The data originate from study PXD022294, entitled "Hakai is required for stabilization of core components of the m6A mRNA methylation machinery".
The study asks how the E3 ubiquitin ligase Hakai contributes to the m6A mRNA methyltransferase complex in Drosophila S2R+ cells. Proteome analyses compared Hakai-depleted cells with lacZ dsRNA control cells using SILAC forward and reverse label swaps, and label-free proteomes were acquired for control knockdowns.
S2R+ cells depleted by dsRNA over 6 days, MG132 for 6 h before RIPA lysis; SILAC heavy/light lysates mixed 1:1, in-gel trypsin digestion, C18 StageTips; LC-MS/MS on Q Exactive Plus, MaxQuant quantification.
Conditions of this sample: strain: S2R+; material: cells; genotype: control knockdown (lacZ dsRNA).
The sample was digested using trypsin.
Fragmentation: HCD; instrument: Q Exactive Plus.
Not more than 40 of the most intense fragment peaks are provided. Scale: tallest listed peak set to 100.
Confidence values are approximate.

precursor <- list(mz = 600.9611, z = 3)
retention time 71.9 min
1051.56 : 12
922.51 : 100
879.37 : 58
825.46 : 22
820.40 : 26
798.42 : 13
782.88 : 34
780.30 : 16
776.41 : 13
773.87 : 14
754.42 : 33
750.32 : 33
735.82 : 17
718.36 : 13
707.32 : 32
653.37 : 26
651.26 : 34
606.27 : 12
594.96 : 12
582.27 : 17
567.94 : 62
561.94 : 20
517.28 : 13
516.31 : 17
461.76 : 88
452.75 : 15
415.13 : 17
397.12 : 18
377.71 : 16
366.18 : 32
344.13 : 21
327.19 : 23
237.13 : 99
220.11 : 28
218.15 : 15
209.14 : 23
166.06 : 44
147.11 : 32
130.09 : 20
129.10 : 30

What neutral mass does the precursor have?
1799.861 Da = 3 × (m/z − 1.00728).

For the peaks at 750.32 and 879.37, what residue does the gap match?
Spacing 129.05 -> glutamate (E), residue mass 129.04.

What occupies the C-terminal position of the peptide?
Lysine [K].

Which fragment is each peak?
y1 +K 147.11, y2 +A 218.15, y5 +NAL 516.31, y6 +H 653.37, y6²⁺ 327.19, y7 +T 754.42, y7²⁺ 377.71, y8 +A 825.46, y9 +P 922.51, y9²⁺ 461.76, y10 +E 1051.56, y13²⁺ +GC(nem)V 718.36, y14²⁺ +E 782.88, y15³⁺ +H 567.94, b2 +VH 237.13, b3 +E 366.18, b5 +GC(nem) 651.26, b6 +V 750.32, b7 +E 879.37, b13²⁺ 735.82, y1-H2O 129.10, y1-NH3 130.09, y9-H2O²⁺ 452.75, y10-H2O²⁺ 517.28, y14-H2O²⁺ 773.87, a2 209.14, parent-H2O³⁺ 594.96, EGC(nem)-H2O internal 397.12, EGC(nem) internal 415.13

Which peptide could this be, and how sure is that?
VHEGC(nem)VEPATHNALAK (confidence 0.99)